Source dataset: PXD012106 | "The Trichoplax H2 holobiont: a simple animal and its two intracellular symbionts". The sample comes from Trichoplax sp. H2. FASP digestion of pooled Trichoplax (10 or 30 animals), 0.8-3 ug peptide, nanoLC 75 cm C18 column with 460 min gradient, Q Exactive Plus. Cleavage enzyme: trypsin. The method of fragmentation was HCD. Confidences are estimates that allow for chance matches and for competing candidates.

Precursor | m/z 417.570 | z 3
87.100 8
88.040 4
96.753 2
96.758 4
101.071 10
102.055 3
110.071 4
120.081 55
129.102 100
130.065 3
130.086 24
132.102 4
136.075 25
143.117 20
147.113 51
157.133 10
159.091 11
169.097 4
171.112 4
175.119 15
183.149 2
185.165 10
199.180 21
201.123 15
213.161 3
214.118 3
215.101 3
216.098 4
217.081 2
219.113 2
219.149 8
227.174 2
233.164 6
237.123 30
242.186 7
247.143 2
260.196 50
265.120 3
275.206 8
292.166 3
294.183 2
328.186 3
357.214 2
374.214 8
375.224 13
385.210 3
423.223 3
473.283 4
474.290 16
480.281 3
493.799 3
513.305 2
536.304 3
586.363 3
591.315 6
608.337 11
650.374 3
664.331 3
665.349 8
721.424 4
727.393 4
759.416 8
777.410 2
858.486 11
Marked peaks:
mz,ion
88.04,imm(D)
129.10,y1-H2O+
130.09,y1-NH3+
136.08,imm(Y)
147.11,y1+
237.12,a2+
242.19,y2-H2O+
260.20,y2+
265.12,b2+
328.19,internal DIV
357.21,y3-H2O+
375.22,y3+
385.21,internal VGDI
474.29,y4+
493.80,y9++
664.33,b6+
759.42,y7+
777.41,b7+
858.49,y8+
Best match: TYKVGDIVDIK
How sure: near certain
Modifications: none; Calculated mass: 1249.6918 Da; Bond coverage: 8 of 10; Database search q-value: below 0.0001; From protein: Large ribosomal subunit protein eL21 (TRIADDRAFT_37276, B3RMF8); Residues whose order the peaks leave open: T1-Y2, G5-D6